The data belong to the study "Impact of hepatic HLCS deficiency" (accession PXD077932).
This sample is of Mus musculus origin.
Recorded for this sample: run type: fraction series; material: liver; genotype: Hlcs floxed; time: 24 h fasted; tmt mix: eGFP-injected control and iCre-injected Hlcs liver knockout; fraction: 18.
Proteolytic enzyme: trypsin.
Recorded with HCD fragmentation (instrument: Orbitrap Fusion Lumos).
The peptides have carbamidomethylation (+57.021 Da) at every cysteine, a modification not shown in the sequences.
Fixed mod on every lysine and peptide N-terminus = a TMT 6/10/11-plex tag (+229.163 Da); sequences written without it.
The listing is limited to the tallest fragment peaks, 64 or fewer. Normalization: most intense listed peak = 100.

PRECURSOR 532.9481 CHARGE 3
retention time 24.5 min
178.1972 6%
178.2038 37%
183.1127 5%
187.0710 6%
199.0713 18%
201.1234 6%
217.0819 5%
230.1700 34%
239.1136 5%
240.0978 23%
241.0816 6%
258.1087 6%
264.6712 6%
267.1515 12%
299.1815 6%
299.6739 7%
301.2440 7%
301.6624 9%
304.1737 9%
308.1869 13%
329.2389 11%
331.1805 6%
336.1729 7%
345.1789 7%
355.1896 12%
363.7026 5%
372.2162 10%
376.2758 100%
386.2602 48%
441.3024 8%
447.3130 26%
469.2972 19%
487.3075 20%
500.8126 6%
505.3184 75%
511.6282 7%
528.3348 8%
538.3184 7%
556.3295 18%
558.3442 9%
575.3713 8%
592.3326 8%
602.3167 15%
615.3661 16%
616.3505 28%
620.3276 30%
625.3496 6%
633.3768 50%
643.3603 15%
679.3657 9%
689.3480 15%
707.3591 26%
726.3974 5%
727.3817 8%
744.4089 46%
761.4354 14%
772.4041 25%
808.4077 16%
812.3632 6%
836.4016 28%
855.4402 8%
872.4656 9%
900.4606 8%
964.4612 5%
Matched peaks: 376.2758: y_1 +K; 505.3184: y_2 +E; 633.3768: y_3 +Q; 761.4354: y_4 +Q; 329.2389: b_1 +V; 386.2602: b_2 +G; 620.3276: b_4 +M(+15.99)S; 707.3591: b_5 +S; 836.4016: b_6 +E; 964.4612: b_7 +Q; 487.3075: y_2-H2O; 615.3661: y_3-H2O; 616.3505: y_3-NH3; 308.1869: y_3-H2O²⁺; 744.4089: y_4-NH3; 372.2162: y_4-H2O²⁺; 872.4656: y_5-H2O; 469.2972: b_3-CH4SO; 556.3295: b_4-CH4SO; 602.3167: b_4-H2O; 643.3603: b_5-CH4SO; 689.3480: b_5-H2O; 772.4041: b_6-CH4SO; 900.4606: b_7-CH4SO; 301.2440: a_1; 592.3326: a_4; 679.3657: a_5; 808.4077: a_6; 199.0713: int(SE-H2O); 217.0819: int(SE); 240.0978: int(EQ-H2O); 258.1087: int(EQ); 230.1700: intact tag
Proposed peptides:
  VGM(+15.99)SSEQQEK, 0.99
Modifications: oxidation on M3 | Formula: C60[13C]8H115N15[15N]2O24S | Calculated monoisotopic mass: 1595.8231 Da | Bond coverage: 8 of 9 | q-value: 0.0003 | Protein match: Ankyrin-3 (Ank3, G5E8K5) | Organism: Mus musculus | Precursor neutral mass: 1595.822 Da | Order not shown by the fragments: M3-S4